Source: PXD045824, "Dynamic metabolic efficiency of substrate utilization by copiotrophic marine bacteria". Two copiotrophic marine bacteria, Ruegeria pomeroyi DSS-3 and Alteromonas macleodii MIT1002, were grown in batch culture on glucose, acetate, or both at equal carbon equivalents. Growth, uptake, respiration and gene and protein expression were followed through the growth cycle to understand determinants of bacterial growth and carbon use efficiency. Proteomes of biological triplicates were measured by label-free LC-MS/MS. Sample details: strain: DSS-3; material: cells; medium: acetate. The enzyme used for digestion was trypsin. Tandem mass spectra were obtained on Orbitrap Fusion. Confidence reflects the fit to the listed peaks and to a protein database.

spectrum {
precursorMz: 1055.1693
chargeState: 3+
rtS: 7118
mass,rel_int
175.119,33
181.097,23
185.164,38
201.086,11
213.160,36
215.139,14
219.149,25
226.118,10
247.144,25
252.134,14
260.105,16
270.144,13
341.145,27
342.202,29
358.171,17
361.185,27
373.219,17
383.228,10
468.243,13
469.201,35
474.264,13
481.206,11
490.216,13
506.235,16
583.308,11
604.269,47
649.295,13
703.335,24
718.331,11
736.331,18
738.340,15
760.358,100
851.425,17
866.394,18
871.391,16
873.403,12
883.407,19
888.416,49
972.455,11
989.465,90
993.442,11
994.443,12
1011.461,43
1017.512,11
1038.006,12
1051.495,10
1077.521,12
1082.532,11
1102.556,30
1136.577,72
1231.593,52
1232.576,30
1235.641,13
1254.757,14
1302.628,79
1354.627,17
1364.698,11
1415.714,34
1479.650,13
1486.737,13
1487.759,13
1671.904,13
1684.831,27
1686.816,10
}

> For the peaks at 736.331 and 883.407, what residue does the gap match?
Subtraction gives 147.076, which matches the residue mass of phenylalanine (F) (147.068).

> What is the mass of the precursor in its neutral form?
The value is 3162.486 Da, the product of (m/z − 1.00728) and 3.

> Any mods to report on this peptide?
Modifications to report: none.

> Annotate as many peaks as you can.
175.119 [y1]; 361.185 [y3]; 181.097 [y3 2+]; 490.216 [y4]; 604.269 [y5]; 703.335 [y6]; 760.358 [y7]; 888.416 [y8]; 989.465 [y9]; 1102.556 [y10]; 1231.593 [y11]; 1302.628 [y12]; 1415.714 [y13]; 1486.737 [y14]; 1684.831 [y16]; 247.144 [b2]; 506.235 [b4]; 736.331 [b6]; 883.407 [b7]; 1011.461 [b8]; 1479.650 [b13]; 871.391 [y8-NH3]; 972.455 [y9-NH3]; 718.331 [b6-H2O]; 993.442 [b8-H2O]; 994.443 [b8-NH3]; 219.149 [a2]; 201.086 [int AE]; 215.139 [int LT]; 226.118 [int QP]; 252.134 [int PTA-H2O]; 260.105 [int MQ]; 270.144 [int PTA]; 341.145 [int DQP]; 383.228 [int PTAI]; 469.201 [int PAGDQ]; 583.308 [int PTAIAE]

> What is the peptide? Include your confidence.
1. FVMQTEFQPAGDQPTAIAELTQGVNEGER (0.99)